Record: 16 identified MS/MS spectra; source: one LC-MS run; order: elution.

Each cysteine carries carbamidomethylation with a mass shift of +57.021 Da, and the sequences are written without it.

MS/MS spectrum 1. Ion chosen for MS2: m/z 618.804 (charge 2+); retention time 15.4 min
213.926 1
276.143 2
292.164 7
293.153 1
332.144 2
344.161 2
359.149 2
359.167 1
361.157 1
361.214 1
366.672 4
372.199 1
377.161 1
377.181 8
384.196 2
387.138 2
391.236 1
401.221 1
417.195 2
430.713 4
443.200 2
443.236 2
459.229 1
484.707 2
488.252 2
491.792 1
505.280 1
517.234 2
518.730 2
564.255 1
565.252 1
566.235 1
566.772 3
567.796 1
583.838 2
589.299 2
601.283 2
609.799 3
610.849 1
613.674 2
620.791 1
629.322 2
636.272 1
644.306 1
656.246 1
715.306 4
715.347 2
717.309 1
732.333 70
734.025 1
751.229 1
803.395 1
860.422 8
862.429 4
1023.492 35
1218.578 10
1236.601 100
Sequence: NVYKPAEMER 0.90
Molecular formula: C53H85N15O17S
Cleavages seen: 4 of 9
Organism: Caulobacter vibrioides
Peak annotations: 1236.601 = precursor+, 732.333 = y6+, 1023.492 = y8+, 377.181 = b3+, 860.422 = y7+, 292.164 = internal YK, 430.713 = y7++, 366.672 = y6++, 715.306 = y6-NH3+, 609.799 = precursor-H2O++, 488.252 = b4-NH3+, 417.195 = y3-H2O+, 391.236 = internal VYK, 359.167 = b3-H2O+, 293.153 = b5-NH3++, 505.280 = b4+, 564.255 = y4+

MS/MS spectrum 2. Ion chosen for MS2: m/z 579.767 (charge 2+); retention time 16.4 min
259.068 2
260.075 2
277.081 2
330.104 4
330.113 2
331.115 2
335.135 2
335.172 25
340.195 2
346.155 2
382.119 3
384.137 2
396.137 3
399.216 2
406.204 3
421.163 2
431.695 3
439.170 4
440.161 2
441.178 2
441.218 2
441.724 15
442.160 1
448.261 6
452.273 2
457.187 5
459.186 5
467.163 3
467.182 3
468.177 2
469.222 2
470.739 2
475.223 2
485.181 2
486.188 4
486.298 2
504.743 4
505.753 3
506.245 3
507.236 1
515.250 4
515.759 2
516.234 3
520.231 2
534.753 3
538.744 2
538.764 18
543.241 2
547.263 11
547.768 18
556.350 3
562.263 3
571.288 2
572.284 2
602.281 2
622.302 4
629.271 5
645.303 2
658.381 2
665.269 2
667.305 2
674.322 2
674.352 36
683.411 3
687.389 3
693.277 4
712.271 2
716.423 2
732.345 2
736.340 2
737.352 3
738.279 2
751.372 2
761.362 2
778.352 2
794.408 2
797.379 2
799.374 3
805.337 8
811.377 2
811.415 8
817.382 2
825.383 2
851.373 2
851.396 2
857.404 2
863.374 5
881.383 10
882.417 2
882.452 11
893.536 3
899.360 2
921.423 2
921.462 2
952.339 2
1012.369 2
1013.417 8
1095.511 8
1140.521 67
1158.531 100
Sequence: EM(+15.99)AHPELGMK 0.99
Molecular formula: C48H79N13O16S2
Cleavages seen: 7 of 9
Organism: Caulobacter vibrioides
Peak annotations: 1158.531 = precursor+, 674.352 = y6+, 335.172 = y3+, 547.768 = precursor-CH4SO++, 441.724 = y8++, 882.452 = y8+, 881.383 = b8+, 811.415 = y7+, 448.261 = y4+, 863.374 = b8-H2O+, 457.187 = a4+, 515.250 = y9++, 693.277 = b6-H2O+, 467.163 = b4-H2O+, 406.204 = y7++, 506.245 = y9-H2O++, 277.081 = b2+, 817.382 = b8-CH4SO+, 330.113 = b3-H2O+, 485.181 = b4+

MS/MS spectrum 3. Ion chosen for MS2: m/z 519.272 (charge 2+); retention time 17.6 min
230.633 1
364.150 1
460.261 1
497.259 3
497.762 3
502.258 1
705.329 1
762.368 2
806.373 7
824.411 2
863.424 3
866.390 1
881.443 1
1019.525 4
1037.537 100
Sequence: TLTFDRER 0.90
Molecular formula: C44H72N14O15
Cleavages seen: 2 of 7
Organism: Caulobacter vibrioides
Peak annotations: 1037.537 = precursor+, 806.373 = y6-NH3+, 863.424 = b7+, 705.329 = y5-NH3+, 460.261 = y3+

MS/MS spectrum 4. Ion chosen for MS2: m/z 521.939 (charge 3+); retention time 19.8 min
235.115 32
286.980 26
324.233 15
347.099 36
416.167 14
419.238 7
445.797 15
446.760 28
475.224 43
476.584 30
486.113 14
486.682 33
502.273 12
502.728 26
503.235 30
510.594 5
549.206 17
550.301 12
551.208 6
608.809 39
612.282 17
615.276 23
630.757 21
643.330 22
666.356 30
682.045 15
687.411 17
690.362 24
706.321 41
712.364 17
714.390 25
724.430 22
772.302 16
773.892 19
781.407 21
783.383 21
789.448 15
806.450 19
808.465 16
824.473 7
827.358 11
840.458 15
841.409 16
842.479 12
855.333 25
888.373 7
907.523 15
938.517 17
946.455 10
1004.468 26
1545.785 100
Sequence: HPLLVYTQHGAGDR 0.90
Molecular formula: C69H106N22O20
Cleavages seen: 6 of 13
Organism: Caulobacter vibrioides
Peak annotations: 475.224 = y5+, 608.809 = y11++, 235.115 = b2+, 1004.468 = y9+, 502.728 = y9++, 806.450 = b7-H2O+, 612.282 = y6+, 824.473 = b7+

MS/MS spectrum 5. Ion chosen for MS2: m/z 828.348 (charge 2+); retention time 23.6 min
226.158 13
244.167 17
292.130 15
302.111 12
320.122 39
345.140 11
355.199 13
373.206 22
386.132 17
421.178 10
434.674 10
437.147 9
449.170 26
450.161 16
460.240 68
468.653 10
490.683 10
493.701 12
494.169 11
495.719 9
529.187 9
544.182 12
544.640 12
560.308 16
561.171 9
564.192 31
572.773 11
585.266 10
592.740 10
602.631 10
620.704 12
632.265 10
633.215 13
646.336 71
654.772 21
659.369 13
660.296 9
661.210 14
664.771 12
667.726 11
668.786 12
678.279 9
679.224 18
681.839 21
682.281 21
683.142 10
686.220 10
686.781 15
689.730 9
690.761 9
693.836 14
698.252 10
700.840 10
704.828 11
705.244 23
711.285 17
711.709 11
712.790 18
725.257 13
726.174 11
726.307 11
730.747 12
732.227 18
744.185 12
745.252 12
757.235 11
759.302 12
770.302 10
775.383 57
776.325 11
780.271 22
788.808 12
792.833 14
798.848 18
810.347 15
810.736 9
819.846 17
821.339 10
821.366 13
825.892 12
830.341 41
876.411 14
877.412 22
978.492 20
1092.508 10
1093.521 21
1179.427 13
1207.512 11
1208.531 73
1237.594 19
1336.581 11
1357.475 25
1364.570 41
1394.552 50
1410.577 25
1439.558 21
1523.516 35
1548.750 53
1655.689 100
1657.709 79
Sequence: DGFEDDTTESVSEPK 0.99
Molecular formula: C68H102N16O32
Cleavages seen: 10 of 14
Organism: Caulobacter vibrioides
Peak annotations: 1655.689 = precursor+, 646.336 = y6+, 460.240 = y4+, 775.383 = y7+, 320.122 = b3+, 564.192 = b5+, 449.170 = b4+, 373.206 = y3+, 780.271 = b7+, 679.224 = b6+, 244.167 = y2+, 819.846 = precursor-NH3++, 292.130 = a3+, 661.210 = b6-H2O+, 355.199 = y3-H2O+, 302.111 = b3-H2O+, 668.786 = y12++, 1336.581 = y12+, 1207.512 = y11+, 1092.508 = y10+

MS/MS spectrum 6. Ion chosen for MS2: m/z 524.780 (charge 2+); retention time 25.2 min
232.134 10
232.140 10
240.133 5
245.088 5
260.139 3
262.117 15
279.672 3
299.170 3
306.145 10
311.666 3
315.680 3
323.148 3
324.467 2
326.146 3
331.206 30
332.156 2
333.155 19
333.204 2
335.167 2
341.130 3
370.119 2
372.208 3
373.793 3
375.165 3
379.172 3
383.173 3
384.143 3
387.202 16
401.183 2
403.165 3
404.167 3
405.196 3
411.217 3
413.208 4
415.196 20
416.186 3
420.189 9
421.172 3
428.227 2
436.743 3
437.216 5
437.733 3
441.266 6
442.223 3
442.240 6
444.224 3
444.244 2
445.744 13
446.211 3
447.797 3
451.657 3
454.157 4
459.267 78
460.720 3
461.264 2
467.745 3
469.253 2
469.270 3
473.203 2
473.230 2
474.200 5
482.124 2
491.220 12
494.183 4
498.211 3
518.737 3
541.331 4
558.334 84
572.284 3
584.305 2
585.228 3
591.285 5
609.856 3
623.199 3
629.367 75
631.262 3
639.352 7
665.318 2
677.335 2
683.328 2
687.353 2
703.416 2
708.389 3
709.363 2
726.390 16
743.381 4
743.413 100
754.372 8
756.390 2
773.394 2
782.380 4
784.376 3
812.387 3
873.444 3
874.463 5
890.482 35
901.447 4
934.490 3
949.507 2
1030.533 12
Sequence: SAFNAVQVGR 0.99
Molecular formula: C45H73N15O14
Cleavages seen: 7 of 9
Organism: Caulobacter vibrioides
Peak annotations: 743.413 = y7+, 558.334 = y5+, 459.267 = y4+, 629.367 = y6+, 890.482 = y8+, 331.206 = y3+, 333.155 = internal AFN, 726.390 = y7-NH3+, 262.117 = internal FN, 445.744 = y8++, 491.220 = b5+, 306.145 = b3+, 232.140 = y2+, 420.189 = b4+, 442.240 = y4-NH3+, 474.200 = b5-NH3+, 299.170 = internal AVQ, 372.208 = y7++, 572.284 = b6-H2O+, 403.165 = b4-NH3+, 873.444 = y8-NH3+, 279.672 = y5++

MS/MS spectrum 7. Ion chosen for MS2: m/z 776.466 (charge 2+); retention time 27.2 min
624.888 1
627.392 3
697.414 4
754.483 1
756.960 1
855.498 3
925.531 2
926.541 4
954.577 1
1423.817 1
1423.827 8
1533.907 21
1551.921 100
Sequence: KPTGTLVLDAVRPGK 0.90
Molecular formula: C69H122N20O20
Cleavages seen: 4 of 14
Organism: Caulobacter vibrioides
Peak annotations: 1551.921 = precursor+, 1423.827 = y14+, 697.414 = b7+, 627.392 = y6+, 855.498 = y8+, 925.531 = b9+, 954.577 = y9+

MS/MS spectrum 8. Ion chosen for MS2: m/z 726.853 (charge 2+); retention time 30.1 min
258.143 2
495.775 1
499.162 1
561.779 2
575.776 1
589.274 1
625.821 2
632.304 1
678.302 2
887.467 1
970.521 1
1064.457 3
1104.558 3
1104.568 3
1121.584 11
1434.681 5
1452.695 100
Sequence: SDFDSLRDQIEK 0.90
Molecular formula: C61H97N17O24
Cleavages seen: 3 of 11
Organism: Caulobacter vibrioides
Peak annotations: 1452.695 = precursor+, 1064.457 = b9+, 258.143 = y2-H2O+, 625.821 = y10++, 589.274 = b10++, 970.521 = y8-H2O+

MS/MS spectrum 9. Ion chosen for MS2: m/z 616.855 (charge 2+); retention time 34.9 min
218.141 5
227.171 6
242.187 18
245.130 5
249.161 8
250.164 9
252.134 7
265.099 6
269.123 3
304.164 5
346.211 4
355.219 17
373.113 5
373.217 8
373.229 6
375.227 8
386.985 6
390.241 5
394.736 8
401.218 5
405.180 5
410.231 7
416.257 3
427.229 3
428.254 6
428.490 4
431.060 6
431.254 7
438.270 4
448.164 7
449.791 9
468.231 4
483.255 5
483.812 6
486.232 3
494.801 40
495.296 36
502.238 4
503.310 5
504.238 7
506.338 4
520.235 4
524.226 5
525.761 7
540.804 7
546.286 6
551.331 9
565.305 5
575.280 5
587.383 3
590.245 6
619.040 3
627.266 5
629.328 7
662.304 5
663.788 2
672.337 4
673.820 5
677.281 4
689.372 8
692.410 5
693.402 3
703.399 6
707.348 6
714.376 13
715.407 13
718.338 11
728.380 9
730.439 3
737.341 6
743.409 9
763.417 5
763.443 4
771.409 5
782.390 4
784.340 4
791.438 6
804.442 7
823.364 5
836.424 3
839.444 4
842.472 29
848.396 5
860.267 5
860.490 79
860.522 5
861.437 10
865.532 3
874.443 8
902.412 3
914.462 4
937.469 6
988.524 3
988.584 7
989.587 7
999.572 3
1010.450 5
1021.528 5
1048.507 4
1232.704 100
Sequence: MLKPAADFLVK 0.99
Molecular formula: C58H97N13O14S
Cleavages seen: 7 of 10
Organism: Caulobacter vibrioides
Peak annotations: 860.490 = y8+, 494.801 = y9++, 842.472 = y8-H2O+, 355.219 = b3-H2O+, 551.331 = y10++, 373.217 = y7-H2O++, 874.443 = b8+, 989.587 = y9+ iso1, 988.584 = y9+, 373.229 = b3+, 692.410 = y6+, 405.180 = internal AADF, 245.130 = b2+, 506.338 = y4+, 763.443 = y7+

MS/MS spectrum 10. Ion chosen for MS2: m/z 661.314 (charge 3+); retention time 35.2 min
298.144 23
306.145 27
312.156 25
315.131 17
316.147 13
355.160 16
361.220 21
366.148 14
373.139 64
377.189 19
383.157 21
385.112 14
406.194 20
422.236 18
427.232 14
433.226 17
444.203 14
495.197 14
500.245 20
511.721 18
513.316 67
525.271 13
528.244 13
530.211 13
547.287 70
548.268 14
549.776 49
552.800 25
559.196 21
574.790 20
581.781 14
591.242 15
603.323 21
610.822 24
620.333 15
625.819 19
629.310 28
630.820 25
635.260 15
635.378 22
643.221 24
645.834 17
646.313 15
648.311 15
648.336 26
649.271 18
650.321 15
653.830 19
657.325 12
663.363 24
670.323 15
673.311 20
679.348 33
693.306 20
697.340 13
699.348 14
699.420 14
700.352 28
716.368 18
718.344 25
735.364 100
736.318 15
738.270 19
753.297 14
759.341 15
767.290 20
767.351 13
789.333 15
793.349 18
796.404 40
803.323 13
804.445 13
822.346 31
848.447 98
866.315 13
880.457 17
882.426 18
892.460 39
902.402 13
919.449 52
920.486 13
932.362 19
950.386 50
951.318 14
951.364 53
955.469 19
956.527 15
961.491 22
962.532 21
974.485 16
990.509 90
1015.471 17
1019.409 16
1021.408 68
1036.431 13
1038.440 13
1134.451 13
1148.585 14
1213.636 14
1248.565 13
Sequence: VGEDAYGEEALISTGEVSR 0.99
Molecular formula: C83H132N22O34
Cleavages seen: 9 of 18
Organism: Caulobacter vibrioides
Peak annotations: 735.364 = y7+, 848.447 = y8+, 547.287 = y5+, 1021.408 = b10+, 950.386 = b9+, 648.336 = y6+, 718.344 = y7-NH3+, 383.157 = b4-H2O+, 361.220 = y3+, 932.362 = b9-H2O+, 645.834 = y12++, 635.260 = b6+, 803.323 = b8-H2O+

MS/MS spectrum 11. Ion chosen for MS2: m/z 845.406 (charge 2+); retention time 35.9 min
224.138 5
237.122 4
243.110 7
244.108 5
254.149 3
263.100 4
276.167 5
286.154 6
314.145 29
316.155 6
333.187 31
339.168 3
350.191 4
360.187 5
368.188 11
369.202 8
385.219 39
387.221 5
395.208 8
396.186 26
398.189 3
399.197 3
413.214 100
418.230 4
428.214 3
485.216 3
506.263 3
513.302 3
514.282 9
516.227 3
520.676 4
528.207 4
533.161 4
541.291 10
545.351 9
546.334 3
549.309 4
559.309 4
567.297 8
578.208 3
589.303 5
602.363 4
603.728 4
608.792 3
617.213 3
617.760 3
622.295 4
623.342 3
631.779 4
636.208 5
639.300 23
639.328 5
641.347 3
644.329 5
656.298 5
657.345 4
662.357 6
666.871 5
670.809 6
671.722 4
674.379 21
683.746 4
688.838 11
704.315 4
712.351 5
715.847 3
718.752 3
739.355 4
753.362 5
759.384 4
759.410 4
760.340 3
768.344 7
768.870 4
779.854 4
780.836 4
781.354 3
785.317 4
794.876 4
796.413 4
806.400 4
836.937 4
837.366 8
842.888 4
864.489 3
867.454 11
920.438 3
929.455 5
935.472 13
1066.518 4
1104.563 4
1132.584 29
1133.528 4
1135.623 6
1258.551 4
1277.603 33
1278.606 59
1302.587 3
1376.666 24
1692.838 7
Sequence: AGGQVPDEDFEIVASR 0.90
Molecular formula: C72H112N20O27
Cleavages seen: 6 of 15
Organism: Caulobacter vibrioides
Peak annotations: 413.214 = b5+, 385.219 = a5+, 1277.603 = y11+, 333.187 = y3+, 314.145 = b4+, 396.186 = b5-NH3+, 1376.666 = y12+, 639.300 = y11++, 674.379 = y6+, 688.838 = y12++, 545.351 = y5+, 395.208 = b5-H2O+, 243.110 = internal GGQ, 1258.551 = b12+, 657.345 = y6-NH3+

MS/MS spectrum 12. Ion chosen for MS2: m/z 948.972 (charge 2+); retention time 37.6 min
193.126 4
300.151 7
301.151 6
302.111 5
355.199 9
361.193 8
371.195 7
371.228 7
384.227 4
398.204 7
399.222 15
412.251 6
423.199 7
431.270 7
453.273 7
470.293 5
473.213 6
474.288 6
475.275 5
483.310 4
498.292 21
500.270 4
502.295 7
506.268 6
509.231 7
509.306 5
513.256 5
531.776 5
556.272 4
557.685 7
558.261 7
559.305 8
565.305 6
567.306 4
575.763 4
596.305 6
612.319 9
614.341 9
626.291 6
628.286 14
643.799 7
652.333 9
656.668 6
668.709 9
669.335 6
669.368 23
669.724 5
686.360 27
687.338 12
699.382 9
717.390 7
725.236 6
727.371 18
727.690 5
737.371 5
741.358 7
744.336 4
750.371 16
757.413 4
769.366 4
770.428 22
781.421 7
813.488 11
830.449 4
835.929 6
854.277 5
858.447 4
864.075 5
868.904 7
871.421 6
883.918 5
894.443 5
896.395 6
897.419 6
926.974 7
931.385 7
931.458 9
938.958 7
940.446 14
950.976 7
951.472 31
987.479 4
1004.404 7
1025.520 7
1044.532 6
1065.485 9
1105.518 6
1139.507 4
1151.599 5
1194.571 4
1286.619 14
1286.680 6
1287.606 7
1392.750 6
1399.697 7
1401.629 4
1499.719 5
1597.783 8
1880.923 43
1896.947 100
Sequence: VEAVVNGPSGETAPDIWR 0.99
Molecular formula: C83H129N23O28
Cleavages seen: 11 of 17
Organism: Caulobacter vibrioides
Peak annotations: 1896.947 = precursor+, 686.360 = y5+, 669.368 = b7+, 498.292 = b5+, 399.222 = b4+, 940.446 = precursor-NH3++, 652.333 = b7-NH3+, 361.193 = y2+, 1597.783 = y15+, 741.358 = y14-NH3++, 371.228 = a4+, 300.151 = b3+, 669.335 = y5-NH3+, 474.288 = y3+, 1044.532 = y9+, 470.293 = a5+, 987.479 = y8+, 1194.571 = b13-NH3+, 757.413 = y6+, 858.447 = y7+

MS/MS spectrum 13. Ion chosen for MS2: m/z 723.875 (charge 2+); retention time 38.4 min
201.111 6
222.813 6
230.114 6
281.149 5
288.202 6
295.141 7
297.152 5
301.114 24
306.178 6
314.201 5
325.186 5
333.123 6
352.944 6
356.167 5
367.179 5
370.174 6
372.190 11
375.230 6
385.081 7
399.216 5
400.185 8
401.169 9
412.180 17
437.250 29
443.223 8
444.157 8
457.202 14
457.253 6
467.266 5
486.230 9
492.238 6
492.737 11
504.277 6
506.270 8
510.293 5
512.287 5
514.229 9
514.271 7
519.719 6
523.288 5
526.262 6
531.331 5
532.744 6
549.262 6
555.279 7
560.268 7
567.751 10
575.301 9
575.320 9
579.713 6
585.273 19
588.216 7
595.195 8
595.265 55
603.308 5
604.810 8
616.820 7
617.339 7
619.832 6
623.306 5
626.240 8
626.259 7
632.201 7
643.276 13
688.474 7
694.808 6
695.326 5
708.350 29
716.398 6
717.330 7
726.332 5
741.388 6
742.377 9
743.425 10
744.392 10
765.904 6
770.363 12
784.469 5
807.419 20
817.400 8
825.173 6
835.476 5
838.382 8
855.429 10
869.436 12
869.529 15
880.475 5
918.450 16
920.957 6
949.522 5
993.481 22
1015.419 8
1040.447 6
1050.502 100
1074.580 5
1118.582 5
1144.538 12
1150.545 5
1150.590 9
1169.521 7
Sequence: ASAVTVTIADLDDR 0.90
Molecular formula: C60H103N17O24
Cleavages seen: 5 of 13
Organism: Caulobacter vibrioides
Peak annotations: 918.450 = y8+, 743.425 = b8+, 817.400 = y7+, 230.114 = b3+, 1118.582 = y10+

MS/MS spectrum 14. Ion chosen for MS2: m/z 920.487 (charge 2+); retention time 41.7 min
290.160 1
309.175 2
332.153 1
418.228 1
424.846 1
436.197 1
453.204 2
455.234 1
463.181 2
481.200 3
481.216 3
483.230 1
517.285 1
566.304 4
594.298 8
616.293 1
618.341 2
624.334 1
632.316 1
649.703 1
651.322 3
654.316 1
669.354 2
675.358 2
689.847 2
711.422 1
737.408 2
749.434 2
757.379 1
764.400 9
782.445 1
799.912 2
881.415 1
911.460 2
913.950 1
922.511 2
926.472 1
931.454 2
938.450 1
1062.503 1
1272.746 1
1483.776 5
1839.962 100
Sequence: GGQTHIGLPVFDTVAEAK 0.90
Molecular formula: C82H130N22O26
Cleavages seen: 6 of 17
Organism: Caulobacter vibrioides
Peak annotations: 1839.962 = precursor+, 764.400 = b8+, 594.298 = b6+, 566.304 = a6+, 651.322 = b7+, 481.216 = b5+, 618.341 = y6+, 418.228 = y4+

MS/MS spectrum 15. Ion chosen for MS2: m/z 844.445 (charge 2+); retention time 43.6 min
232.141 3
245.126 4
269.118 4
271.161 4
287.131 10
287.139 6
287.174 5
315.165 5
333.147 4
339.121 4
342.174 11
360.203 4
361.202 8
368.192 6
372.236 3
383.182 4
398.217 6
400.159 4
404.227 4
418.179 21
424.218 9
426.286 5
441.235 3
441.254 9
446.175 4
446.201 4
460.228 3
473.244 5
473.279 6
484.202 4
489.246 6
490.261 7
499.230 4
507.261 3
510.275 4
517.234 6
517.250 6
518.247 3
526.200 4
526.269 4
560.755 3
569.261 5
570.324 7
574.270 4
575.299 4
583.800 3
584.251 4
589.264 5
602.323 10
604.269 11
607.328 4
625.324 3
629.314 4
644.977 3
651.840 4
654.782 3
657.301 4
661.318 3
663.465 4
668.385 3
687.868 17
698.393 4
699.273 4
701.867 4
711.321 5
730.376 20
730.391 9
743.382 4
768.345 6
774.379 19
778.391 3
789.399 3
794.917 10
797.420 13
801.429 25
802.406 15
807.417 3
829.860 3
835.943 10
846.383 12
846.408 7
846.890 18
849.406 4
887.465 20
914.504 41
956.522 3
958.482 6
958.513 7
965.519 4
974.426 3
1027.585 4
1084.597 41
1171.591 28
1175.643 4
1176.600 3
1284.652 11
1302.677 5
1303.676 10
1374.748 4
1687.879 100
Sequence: VSGAAMSGLLAQELQGR 0.99
Molecular formula: C70H122N22O24S
Cleavages seen: 13 of 16
Organism: Caulobacter vibrioides
Peak annotations: 1687.879 = precursor+, 1084.597 = y10+, 914.504 = y8+, 801.429 = y7+, 887.465 = b10+, 774.379 = b9+, 604.269 = b7+, 1284.652 = y12-H2O+, 835.943 = precursor-NH3++, 794.917 = y16++, 602.323 = y5+, 730.391 = y6+, 958.513 = b11+, 473.279 = y4+, 517.250 = b6+, 489.246 = a6+, 368.192 = b5-H2O+, 315.165 = b4+, 1302.677 = y12+, 651.840 = y12++, 360.203 = y3+, 499.230 = b6-H2O+, 1027.585 = y9+, 232.141 = y2+

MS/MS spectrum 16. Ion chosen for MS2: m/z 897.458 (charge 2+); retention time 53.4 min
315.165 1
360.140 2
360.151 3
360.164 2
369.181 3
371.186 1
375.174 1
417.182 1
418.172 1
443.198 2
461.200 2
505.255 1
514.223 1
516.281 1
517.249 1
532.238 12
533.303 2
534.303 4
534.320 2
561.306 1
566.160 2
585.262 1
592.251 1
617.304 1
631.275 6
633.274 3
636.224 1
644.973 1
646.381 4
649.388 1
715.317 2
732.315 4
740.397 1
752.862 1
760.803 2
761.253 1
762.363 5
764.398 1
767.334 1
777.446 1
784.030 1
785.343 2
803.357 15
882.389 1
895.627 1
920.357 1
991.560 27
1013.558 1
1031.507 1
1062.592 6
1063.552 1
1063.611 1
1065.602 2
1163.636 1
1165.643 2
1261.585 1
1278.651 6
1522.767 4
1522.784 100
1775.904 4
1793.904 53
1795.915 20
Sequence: NGVPFDTAPFTITSGIR selected as M+1 0.85
Molecular formula: C81H125N21O25
Cleavages seen: 7 of 16
Peak annotations: 1522.784 = y14+, 991.560 = y9+, 532.238 = internal PFDTA, 1062.592 = y10+, 1278.651 = y12+, 646.381 = y6+, 534.303 = y5+ iso1, 360.151 = internal PFD, 461.200 = internal PFDT, 785.343 = b8-NH3+, 533.303 = y5+, 882.389 = b9-NH3+, 1163.636 = y11+, 516.281 = y5-NH3+

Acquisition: Sampled organism(s): Caulobacter vibrioides NA1000. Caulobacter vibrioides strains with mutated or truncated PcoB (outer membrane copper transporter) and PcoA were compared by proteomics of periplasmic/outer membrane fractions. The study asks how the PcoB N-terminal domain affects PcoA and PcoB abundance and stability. The sample: strain: NA1000; medium: PYE. Proteins were digested with trypsin. For these measurements the instrument was timsTOF Pro.